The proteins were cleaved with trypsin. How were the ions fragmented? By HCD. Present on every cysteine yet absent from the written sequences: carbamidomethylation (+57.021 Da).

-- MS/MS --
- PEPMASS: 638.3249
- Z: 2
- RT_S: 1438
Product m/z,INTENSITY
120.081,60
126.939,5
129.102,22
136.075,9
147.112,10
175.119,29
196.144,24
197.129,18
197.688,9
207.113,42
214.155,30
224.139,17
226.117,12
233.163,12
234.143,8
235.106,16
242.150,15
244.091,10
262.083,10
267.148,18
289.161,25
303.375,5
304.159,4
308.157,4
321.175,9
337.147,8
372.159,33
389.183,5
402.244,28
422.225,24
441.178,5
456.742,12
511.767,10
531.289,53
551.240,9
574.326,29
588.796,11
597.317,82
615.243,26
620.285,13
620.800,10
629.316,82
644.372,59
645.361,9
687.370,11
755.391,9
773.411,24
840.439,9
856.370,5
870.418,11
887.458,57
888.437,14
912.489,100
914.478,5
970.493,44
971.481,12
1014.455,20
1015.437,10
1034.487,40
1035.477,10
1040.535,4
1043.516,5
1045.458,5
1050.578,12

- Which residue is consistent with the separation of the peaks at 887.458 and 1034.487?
  The step is 147.029; methionine (M) with oxidation has residue mass 147.035 and matches it.

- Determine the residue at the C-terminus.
  That is arginine (R).

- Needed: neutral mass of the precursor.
  1274.635 Da, calculated as (m/z − 1.00728) × 2.

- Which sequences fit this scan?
  QLM(ox)NEIEINR
Confidence: 0.99

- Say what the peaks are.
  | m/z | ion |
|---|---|
| 629.316 | p-H2O++ |
| 644.372 | y5 |
| 887.458 | y7 |
| 531.289 | y4 |
| 970.493 | y8-CH4SO |
| 1034.487 | y8 |
| 372.159 | b3-NH3 |
| 214.155 | a2 |
| 175.119 | y1 |
| 402.244 | y3 |
| 615.243 | b5-NH3 |
| 289.161 | y2 |
| 773.411 | y6 |
| 224.139 | b2-H2O |
| 242.150 | b2 |
| 870.418 | y7-NH3 |
| 244.091 | internal NE |
| 262.083 | internal M(ox)N |
| 755.391 | y6-H2O |
| 389.183 | b3 |
| 856.370 | b7-H2O |